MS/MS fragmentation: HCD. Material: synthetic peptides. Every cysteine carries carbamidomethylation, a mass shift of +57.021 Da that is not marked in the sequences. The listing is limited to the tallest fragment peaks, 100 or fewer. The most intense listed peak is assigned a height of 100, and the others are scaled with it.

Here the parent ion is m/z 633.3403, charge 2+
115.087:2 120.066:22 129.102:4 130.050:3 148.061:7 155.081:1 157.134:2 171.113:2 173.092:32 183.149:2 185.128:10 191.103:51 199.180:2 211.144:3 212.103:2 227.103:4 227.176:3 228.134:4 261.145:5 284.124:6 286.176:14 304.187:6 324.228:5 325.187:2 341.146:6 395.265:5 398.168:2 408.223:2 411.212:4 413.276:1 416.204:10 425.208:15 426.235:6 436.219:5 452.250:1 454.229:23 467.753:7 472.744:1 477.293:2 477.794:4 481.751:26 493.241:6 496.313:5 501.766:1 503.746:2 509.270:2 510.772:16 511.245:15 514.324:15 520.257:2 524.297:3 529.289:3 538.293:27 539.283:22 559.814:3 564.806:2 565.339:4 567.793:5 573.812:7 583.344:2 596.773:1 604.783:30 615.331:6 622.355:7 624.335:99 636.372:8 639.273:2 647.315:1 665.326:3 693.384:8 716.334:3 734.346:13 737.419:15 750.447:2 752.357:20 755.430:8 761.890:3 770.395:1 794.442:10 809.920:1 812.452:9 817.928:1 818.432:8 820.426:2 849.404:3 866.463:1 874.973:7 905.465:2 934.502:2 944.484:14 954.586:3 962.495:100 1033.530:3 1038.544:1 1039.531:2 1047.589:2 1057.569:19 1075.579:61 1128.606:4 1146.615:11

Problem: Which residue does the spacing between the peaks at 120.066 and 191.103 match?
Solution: The two peaks differ by 71.037; this matches alanine (A), residue mass 71.037.

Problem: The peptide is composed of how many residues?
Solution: 14 residues in total.

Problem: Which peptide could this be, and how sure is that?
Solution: LGGPEGPGSPLLAT
How sure: very high, 99%

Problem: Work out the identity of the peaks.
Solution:
y1	120.066
int(GP)	155.081
int(LA-CO)	157.134
b2	171.113
y2-H2O	173.092
int(PL-CO)	183.149
int(LA)	185.128
y2	191.103
int(LL-CO)	199.180
int(PL)	211.144
int(GGP)	212.103
int(PE)	227.103
int(LL)	227.176
b3	228.134
int(GPE)	284.124
y3-H2O	286.176
y3	304.187
int(PLL)	324.228
b4	325.187
int(GGPE)	341.146
int(PLLA)	395.265
a5	426.235
b5-H2O	436.219
int(PGSPL)	452.250
b5	454.229
b6-H2O	493.241
y5-H2O	496.313
y5	514.324
y6-H2O	583.344
p-H2O(2+)	624.335
b8-H2O	647.315
b8	665.326
b9-H2O	734.346
y8-H2O	737.419
b9	752.357
y8	755.430
y9-H2O	794.442
y9	812.452
b10	849.404
a11	934.502
b11-H2O	944.484
b11	962.495
y11	1038.544
a12	1047.589
b12-H2O	1057.569
b12	1075.579
b13-H2O	1128.606
b13	1146.615

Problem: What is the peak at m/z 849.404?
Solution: The peak at m/z 849.404 is b10: the first 10 residues (LGGPEGPGSP), charge 1+.